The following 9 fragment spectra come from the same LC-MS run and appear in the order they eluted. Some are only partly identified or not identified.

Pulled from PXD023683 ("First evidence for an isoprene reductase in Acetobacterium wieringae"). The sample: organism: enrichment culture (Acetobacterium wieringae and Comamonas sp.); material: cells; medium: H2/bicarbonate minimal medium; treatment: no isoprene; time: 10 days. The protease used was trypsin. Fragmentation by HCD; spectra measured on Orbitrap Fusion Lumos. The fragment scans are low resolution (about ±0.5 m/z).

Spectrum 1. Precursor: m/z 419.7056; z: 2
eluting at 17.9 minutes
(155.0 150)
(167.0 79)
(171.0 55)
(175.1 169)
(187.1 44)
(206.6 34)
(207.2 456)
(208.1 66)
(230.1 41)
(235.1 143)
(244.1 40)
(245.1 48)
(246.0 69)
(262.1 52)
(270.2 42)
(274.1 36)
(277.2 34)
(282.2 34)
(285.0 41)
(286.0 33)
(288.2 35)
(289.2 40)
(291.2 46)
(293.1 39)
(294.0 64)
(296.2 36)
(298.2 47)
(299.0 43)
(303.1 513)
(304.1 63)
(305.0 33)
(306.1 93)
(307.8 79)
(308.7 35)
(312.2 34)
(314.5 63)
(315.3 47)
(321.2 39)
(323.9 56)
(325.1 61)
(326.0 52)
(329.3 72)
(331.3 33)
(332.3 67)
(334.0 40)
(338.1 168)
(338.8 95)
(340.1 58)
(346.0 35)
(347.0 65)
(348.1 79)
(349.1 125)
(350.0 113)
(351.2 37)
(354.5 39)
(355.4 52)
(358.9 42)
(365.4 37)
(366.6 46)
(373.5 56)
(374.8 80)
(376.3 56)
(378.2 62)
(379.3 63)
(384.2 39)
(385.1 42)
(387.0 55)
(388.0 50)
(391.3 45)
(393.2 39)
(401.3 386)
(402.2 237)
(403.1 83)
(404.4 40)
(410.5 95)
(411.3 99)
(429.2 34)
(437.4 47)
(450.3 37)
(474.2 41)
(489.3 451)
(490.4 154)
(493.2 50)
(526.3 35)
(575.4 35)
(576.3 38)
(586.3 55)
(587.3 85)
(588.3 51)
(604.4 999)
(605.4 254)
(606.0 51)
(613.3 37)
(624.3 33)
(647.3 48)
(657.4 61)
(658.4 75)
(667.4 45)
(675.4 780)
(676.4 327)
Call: AYDSLNR, 0.90
Neutral mass: 837.397 Da | Residues whose order the peaks leave open: A1-Y2, S4-L5
Peak assignments:
| m/z | ion |
|---|---|
| 175.1 | y1+ |
| 207.2 | a2+ |
| 235.1 | b2+ |
| 289.2 | y2+ |
| 303.1 | y5++ |
| 489.3 | y4+ |
| 490.4 | y4+ isotope |
| 587.3 | y5-NH3+ |
| 604.4 | y5+ |
| 605.4 | y5+ isotope |

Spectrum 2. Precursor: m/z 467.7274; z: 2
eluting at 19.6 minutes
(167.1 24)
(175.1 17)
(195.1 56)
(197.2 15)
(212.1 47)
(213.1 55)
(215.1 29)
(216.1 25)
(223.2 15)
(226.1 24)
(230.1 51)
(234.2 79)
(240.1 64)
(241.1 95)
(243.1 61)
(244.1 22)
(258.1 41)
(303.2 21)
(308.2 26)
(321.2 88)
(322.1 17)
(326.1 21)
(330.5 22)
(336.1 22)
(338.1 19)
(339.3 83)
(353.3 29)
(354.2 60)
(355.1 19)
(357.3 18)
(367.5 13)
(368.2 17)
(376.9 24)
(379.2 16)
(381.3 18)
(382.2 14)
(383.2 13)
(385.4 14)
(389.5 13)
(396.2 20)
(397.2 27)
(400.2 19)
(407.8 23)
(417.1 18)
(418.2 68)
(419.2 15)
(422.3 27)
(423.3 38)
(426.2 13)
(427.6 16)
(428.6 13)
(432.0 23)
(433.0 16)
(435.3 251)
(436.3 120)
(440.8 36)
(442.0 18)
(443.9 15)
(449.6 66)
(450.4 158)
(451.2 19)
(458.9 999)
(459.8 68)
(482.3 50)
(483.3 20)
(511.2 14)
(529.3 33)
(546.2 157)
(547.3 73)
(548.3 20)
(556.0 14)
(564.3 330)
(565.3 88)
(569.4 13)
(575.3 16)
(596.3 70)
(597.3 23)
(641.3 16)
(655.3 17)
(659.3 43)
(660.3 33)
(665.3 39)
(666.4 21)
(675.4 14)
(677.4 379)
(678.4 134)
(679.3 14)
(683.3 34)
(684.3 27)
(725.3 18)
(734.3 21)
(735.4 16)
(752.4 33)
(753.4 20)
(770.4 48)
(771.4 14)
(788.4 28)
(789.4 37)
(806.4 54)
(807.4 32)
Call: QELENSSK, 0.99
Neutral mass: 933.440 Da | Residues whose order the peaks leave open: none
Peak assignments:
| m/z | ion |
|---|---|
| 230.1 | a2+ |
| 234.2 | y2+ |
| 240.1 | b2-H2O+ |
| 241.1 | b2-NH3+ |
| 258.1 | b2+ |
| 303.2 | y3-H2O+ |
| 321.2 | y3+ |
| 339.3 | y6++ |
| 353.3 | b3-H2O+ |
| 354.2 | b3-NH3+ |
| 355.1 | b3-NH3+ isotope |
| 418.2 | y4-NH3+ |
| 419.2 | y4-NH3+ isotope |
| 435.3 | y4+ |
| 458.9 | precursor-H2O++ |
| 482.3 | b4-H2O+ |
| 546.2 | y5-H2O+ |
| 564.3 | y5+ |
| 565.3 | y5+ isotope |
| 596.3 | b5-H2O+ |
| 677.4 | y6+ |
| 678.4 | y6+ isotope |
| 683.3 | b6-H2O+ |
| 770.4 | b7-H2O+ |
| 788.4 | b7+ |
| 789.4 | y7-NH3+ |
| 806.4 | y7+ |
| 807.4 | y7+ isotope |

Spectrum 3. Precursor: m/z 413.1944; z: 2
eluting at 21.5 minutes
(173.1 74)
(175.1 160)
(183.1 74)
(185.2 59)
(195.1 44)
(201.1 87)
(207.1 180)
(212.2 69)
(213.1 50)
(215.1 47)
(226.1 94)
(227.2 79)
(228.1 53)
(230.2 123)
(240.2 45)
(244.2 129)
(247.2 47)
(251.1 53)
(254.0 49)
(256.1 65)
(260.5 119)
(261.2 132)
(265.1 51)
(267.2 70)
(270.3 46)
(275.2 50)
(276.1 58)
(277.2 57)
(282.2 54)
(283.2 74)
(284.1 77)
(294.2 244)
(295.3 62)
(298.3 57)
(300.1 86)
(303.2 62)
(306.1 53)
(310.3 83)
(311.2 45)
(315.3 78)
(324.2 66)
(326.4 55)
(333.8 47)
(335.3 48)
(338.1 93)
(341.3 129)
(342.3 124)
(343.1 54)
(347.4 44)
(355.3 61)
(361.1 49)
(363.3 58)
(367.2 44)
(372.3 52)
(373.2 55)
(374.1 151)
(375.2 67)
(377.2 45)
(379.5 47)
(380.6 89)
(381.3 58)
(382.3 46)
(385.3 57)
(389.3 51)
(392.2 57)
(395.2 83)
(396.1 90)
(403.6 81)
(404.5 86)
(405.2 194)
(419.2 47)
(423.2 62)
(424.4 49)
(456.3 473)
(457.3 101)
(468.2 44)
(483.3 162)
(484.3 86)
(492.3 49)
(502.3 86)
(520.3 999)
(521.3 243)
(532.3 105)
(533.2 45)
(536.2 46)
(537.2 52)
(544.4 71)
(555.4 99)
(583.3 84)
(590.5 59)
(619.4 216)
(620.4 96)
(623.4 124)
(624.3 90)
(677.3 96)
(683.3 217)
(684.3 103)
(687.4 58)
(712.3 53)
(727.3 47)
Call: AAYPEM[Oxidation]K, 0.65
Neutral mass: 824.374 Da
Peak assignments:
| m/z | ion |
|---|---|
| 294.2 | y2+ |
| 306.1 | b3+ |
| 385.3 | b4-H2O+ |
| 404.5 | precursor-H2O++ |
| 423.2 | y3+ |
| 520.3 | y4+ |
| 521.3 | y4+ isotope |
| 532.3 | b5+ |
| 533.2 | b5+ isotope |
| 683.3 | y5+ |
| 684.3 | y5+ isotope |

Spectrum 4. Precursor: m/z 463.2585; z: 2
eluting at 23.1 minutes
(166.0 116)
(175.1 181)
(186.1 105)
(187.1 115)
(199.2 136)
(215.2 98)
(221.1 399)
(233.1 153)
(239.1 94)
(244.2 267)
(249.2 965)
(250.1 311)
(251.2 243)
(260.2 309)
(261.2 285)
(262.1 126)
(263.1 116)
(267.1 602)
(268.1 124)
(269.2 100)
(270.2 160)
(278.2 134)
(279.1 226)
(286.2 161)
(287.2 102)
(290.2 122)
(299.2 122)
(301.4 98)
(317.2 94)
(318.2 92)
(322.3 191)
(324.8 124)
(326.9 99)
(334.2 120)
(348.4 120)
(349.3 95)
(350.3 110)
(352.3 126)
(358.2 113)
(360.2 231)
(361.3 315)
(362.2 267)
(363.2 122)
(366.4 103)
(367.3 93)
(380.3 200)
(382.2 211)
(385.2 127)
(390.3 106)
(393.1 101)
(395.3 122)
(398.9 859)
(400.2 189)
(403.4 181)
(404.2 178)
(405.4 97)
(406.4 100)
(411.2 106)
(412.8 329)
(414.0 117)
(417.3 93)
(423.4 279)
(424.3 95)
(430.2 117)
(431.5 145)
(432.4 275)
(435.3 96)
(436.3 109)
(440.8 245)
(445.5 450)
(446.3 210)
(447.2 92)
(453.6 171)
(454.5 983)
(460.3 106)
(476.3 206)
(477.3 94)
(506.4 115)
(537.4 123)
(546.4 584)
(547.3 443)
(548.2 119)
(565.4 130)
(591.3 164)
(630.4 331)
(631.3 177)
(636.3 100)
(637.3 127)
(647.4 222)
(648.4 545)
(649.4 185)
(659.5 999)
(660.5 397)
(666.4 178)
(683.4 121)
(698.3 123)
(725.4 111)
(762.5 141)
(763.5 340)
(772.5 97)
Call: EHINATIK, 0.98
Neutral mass: 924.502 Da | Residues whose order the peaks leave open: I7-K8
Peak assignments:
| m/z | ion |
|---|---|
| 239.1 | a2+ |
| 249.2 | b2-H2O+ |
| 260.2 | y2+ |
| 267.1 | b2+ |
| 361.3 | y3+ |
| 380.3 | b3+ |
| 398.9 | y7++ |
| 432.4 | y4+ |
| 454.5 | precursor-H2O++ |
| 476.3 | b4-H2O+ |
| 546.4 | y5+ |
| 565.4 | b5+ |
| 659.5 | y6+ |
| 660.5 | y6+ isotope |
| 666.4 | b6+ |

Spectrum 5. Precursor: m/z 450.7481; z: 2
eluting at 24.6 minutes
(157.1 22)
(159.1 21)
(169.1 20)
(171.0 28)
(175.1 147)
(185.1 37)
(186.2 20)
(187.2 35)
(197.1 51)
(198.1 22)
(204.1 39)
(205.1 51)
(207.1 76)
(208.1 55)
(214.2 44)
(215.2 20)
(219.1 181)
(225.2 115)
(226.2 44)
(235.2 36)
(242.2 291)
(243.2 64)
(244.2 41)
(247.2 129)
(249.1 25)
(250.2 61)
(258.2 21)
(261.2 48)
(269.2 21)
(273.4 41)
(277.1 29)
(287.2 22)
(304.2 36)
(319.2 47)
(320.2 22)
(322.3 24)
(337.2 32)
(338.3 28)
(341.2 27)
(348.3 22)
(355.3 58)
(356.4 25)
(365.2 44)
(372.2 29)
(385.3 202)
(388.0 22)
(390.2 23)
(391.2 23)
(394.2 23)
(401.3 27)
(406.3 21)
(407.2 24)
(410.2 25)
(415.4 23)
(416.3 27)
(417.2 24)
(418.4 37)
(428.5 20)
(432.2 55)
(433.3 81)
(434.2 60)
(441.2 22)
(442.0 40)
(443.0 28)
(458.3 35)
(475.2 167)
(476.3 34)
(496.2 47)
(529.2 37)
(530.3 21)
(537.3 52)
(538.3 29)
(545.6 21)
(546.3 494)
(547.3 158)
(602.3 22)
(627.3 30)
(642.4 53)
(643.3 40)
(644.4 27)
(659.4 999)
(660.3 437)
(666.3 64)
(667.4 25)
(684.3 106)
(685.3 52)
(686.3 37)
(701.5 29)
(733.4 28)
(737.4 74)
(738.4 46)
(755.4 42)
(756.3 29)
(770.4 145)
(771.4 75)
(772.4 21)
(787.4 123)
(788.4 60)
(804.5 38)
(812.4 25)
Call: IQIAGNER, 0.98
Neutral mass: 899.482 Da | Residues whose order the peaks leave open: G5-N6
Peak assignments:
| m/z | ion |
|---|---|
| 175.1 | y1+ |
| 225.2 | b2-NH3+ |
| 242.2 | b2+ |
| 287.2 | y2-NH3+ |
| 304.2 | y2+ |
| 355.3 | b3+ |
| 385.3 | y7-H2O++ |
| 458.3 | y4-NH3+ |
| 475.2 | y4+ |
| 476.3 | y4+ isotope |
| 546.3 | y5+ |
| 547.3 | y5+ isotope |
| 659.4 | y6+ |
| 660.3 | y6+ isotope |
| 770.4 | y7-NH3+ |
| 771.4 | y7-NH3+ isotope |
| 787.4 | y7+ |
| 788.4 | y7+ isotope |

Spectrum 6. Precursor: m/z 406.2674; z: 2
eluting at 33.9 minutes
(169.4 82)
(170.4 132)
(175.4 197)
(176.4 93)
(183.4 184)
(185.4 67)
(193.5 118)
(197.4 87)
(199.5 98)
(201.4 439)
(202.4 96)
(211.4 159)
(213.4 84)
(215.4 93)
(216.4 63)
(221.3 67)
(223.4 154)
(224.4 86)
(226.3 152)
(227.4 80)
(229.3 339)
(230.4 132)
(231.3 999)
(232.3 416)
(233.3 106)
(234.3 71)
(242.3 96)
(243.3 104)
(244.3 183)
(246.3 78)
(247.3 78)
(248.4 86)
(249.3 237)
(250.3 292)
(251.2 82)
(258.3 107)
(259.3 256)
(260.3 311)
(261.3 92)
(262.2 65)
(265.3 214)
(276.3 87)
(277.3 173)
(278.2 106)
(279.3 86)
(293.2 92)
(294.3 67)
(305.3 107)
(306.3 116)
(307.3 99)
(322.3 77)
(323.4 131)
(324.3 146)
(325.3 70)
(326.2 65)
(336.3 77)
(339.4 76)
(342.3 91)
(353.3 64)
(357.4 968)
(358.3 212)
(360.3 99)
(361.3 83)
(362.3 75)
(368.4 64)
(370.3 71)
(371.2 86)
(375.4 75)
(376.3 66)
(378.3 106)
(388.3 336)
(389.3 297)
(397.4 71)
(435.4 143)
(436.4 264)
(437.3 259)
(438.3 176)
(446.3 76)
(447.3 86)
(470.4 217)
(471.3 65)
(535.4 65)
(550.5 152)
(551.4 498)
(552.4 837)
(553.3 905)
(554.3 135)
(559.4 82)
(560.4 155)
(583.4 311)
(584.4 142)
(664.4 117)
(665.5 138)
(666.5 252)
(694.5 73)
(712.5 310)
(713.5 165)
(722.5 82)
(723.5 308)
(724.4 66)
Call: VEILPLK, 0.90
Neutral mass: 810.520 Da | Residues whose order the peaks leave open: none
Peak assignments:
| m/z | ion |
|---|---|
| 260.3 | y2+ |
| 324.3 | b3-H2O+ |
| 339.4 | y3-H2O+ |
| 342.3 | b3+ |
| 357.4 | y3+ |
| 358.3 | y3+ isotope |
| 397.4 | precursor-H2O++ |
| 470.4 | y4+ |
| 471.3 | y4+ isotope |
| 552.4 | b5+ |
| 583.4 | y5+ |
| 584.4 | y5+ isotope |
| 665.5 | b6+ |
| 694.5 | y6-H2O+ |
| 712.5 | y6+ |
| 713.5 | y6+ isotope |

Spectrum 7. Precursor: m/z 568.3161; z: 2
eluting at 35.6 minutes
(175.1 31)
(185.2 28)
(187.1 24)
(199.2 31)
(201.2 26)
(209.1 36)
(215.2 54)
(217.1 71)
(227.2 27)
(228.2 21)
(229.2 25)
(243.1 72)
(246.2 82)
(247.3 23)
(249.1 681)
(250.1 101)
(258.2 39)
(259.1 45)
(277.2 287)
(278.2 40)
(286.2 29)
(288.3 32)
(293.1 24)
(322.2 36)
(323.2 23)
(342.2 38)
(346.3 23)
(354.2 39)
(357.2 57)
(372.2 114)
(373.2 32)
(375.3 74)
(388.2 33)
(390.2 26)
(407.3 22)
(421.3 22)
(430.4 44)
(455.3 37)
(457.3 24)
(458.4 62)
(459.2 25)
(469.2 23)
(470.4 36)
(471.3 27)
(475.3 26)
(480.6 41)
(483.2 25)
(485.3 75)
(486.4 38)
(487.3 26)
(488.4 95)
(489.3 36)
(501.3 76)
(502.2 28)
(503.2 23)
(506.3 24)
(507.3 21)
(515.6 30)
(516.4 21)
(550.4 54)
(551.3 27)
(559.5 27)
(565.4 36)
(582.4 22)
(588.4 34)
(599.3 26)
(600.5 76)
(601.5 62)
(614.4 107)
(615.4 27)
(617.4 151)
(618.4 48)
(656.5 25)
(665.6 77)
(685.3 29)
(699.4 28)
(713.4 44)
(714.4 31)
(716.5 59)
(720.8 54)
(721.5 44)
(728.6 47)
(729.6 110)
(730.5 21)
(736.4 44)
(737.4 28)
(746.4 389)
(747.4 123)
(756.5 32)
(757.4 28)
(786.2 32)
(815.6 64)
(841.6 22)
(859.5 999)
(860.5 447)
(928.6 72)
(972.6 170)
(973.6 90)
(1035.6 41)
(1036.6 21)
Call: YLLEEIEVK, 0.98
Neutral mass: 1134.618 Da | Residues whose order the peaks leave open: V8-K9
Peak assignments:
| m/z | ion |
|---|---|
| 229.2 | y2-NH3+ |
| 246.2 | y2+ |
| 249.1 | a2+ |
| 259.1 | b2-H2O+ |
| 277.2 | b2+ |
| 372.2 | b3-H2O+ |
| 373.2 | b3-H2O+ isotope |
| 375.3 | y3+ |
| 390.2 | b3+ |
| 470.4 | y4-H2O+ |
| 488.4 | y4+ |
| 489.3 | y4+ isotope |
| 599.3 | y5-H2O+ |
| 617.4 | y5+ |
| 618.4 | y5+ isotope |
| 746.4 | y6+ |
| 747.4 | y6+ isotope |
| 859.5 | y7+ |
| 860.5 | y7+ isotope |
| 972.6 | y8+ |
| 973.6 | y8+ isotope |

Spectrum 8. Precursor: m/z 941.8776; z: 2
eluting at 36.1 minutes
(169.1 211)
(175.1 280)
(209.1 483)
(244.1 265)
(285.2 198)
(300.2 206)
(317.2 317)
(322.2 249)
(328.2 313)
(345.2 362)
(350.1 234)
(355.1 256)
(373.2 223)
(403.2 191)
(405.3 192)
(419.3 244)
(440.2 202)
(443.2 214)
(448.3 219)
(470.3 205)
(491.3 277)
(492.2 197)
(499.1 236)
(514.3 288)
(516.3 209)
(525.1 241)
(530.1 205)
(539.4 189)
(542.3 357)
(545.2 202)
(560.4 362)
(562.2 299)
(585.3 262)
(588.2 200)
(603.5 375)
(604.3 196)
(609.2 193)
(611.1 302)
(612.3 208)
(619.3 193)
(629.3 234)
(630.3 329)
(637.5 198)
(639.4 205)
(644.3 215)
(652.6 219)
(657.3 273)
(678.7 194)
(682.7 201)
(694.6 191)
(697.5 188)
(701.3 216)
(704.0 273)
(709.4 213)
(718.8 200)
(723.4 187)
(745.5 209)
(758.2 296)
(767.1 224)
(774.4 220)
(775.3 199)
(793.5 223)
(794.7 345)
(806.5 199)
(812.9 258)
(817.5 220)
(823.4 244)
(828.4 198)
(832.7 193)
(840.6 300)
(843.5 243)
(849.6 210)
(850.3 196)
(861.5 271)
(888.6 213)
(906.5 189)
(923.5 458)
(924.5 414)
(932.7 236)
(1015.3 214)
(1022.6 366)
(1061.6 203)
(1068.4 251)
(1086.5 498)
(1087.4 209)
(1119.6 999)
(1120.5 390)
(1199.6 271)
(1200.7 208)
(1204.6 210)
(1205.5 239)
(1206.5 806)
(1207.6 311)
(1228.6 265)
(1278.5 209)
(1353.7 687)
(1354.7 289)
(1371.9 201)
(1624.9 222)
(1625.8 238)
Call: none found
Neutral mass: 1881.741 Da

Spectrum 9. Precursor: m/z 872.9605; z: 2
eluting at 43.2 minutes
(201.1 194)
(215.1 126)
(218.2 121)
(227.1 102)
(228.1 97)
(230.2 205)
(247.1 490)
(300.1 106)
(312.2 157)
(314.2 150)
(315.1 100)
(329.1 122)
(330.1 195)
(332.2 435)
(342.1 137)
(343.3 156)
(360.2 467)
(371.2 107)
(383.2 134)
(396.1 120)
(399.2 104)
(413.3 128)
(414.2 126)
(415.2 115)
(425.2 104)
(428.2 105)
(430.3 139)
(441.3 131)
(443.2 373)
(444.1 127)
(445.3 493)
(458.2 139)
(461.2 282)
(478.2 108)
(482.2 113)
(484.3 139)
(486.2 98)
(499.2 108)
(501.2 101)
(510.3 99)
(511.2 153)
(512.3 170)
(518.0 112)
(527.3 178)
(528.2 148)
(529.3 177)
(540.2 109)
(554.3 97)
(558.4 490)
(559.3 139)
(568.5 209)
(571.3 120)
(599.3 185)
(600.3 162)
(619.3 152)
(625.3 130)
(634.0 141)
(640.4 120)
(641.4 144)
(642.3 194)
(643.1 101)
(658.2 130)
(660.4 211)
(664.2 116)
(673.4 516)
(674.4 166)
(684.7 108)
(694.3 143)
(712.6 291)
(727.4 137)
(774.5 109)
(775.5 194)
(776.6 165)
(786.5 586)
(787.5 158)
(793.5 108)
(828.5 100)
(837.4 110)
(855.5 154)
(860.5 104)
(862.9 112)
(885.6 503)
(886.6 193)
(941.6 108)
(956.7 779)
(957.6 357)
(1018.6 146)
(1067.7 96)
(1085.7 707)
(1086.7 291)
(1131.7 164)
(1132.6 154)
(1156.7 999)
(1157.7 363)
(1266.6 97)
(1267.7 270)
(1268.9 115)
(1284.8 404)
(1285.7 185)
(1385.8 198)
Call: MDLTQAEAVIDIINAK, 0.99
Neutral mass: 1743.906 Da | Residues whose order the peaks leave open: M1-D2, I13-N14, A15-K16
Peak assignments:
| m/z | ion |
|---|---|
| 218.2 | y2+ |
| 247.1 | b2+ |
| 314.2 | y3-H2O+ |
| 332.2 | a3+ or y3+ |
| 342.1 | b3-H2O+ |
| 360.2 | b3+ |
| 443.2 | b4-H2O+ |
| 444.1 | b4-H2O+ isotope |
| 445.3 | y4+ |
| 461.2 | b4+ |
| 558.4 | y5+ |
| 559.3 | y5+ isotope |
| 571.3 | b5-H2O+ |
| 642.3 | b6-H2O+ |
| 643.1 | b6-H2O+ isotope |
| 660.4 | b6+ |
| 673.4 | y6+ |
| 674.4 | y6+ isotope |
| 786.5 | y7+ |
| 787.5 | y7+ isotope |
| 860.5 | b8+ |
| 885.6 | y8+ |
| 886.6 | y8+ isotope |
| 941.6 | b9-H2O+ |
| 956.7 | y9+ |
| 957.6 | y9+ isotope |
| 1067.7 | y10-H2O+ |
| 1085.7 | y10+ |
| 1086.7 | y10+ isotope |
| 1156.7 | y11+ |
| 1157.7 | y11+ isotope |
| 1267.7 | y12-NH3+ |
| 1268.9 | y12-NH3+ isotope |
| 1284.8 | y12+ |
| 1285.7 | y12+ isotope |
| 1385.8 | y13+ |